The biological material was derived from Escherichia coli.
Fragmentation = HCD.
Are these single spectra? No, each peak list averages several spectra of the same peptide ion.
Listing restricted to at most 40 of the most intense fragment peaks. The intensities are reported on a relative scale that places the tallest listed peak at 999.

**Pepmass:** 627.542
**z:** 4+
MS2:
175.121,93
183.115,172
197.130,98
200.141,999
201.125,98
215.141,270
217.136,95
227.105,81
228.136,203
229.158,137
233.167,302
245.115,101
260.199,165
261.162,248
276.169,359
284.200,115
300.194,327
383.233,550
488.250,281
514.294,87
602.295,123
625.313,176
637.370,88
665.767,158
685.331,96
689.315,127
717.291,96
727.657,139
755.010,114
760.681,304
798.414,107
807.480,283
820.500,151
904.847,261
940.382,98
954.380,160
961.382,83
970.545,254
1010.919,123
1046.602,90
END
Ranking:
  NIVDGNHQMEPGMPESFNVLLK with a potassium ion in place of a proton (+37.956 Da) (unlocalised) - strong
From protein: DNA-directed RNA polymerase subunit beta (rpoB, P0A8V2) | Location: 1307-1328
Labelled peaks: y2 260.199; y7 820.500; y9 1046.602; y18^3 689.315; y19^3 727.657; y20^3 760.681; b2 228.136; b12^2 665.767; b17^2 961.382; a2 200.141